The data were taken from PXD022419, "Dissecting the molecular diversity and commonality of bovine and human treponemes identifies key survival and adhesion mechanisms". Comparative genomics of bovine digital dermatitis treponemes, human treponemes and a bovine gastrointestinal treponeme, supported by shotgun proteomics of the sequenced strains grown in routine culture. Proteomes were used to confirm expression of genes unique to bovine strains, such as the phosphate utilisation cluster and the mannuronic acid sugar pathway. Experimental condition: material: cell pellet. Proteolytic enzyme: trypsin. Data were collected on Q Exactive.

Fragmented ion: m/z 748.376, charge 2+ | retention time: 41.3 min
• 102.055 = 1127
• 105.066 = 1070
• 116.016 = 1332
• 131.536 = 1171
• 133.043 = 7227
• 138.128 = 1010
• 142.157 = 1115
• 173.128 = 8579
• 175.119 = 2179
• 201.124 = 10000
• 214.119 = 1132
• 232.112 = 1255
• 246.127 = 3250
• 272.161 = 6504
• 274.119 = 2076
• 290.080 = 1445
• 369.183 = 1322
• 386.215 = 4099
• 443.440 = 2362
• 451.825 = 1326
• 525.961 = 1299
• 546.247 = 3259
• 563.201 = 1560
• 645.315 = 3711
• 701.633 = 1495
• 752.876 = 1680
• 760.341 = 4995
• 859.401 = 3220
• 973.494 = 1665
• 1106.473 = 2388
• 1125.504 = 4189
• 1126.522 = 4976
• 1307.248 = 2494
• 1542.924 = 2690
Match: SLAVNYQSEDTLR [90%]
Mods: none
Formula: C63H102N18O24
Bonds covered: 4 of 12
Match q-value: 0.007
Observed mass: 1494.737 Da
Order not shown by the fragments: S1-L2, N5-L12
Fragment ions:
• 102.055 = 1127 <imm(E)>
• 105.066 = 1070 <unassigned>
• 116.016 = 1332 <unassigned>
• 131.536 = 1171 <unassigned>
• 133.043 = 7227 <unassigned>
• 138.128 = 1010 <unassigned>
• 142.157 = 1115 <unassigned>
• 173.128 = 8579 <a2>
• 175.119 = 2179 <y1>
• 201.124 = 10000 <b2>
• 214.119 = 1132 <unassigned>
• 232.112 = 1255 <unassigned>
• 246.127 = 3250 <unassigned>
• 272.161 = 6504 <b3>
• 274.119 = 2076 <unassigned>
• 290.080 = 1445 <unassigned>
• 369.183 = 1322 <unassigned>
• 386.215 = 4099 <unassigned>
• 443.440 = 2362 <unassigned>
• 451.825 = 1326 <unassigned>
• 525.961 = 1299 <unassigned>
• 546.247 = 3259 <unassigned>
• 563.201 = 1560 <unassigned>
• 645.315 = 3711 <unassigned>
• 701.633 = 1495 <unassigned>
• 752.876 = 1680 <unassigned>
• 760.341 = 4995 <unassigned>
• 859.401 = 3220 <unassigned>
• 973.494 = 1665 <unassigned>
• 1106.473 = 2388 <unassigned>
• 1125.504 = 4189 <y9>
• 1126.522 = 4976 <unassigned>
• 1307.248 = 2494 <unassigned>
• 1542.924 = 2690 <unassigned>
Apparently also in the isolation window: C(+57.02)LEC(+57.02)STVC(+57.02)ESC(+57.02)VDVC(+57.02)PNR (3+, m/z 748.97): y3 386.215, y4 546.247, y5 645.315, y6 760.341, y9 1106.473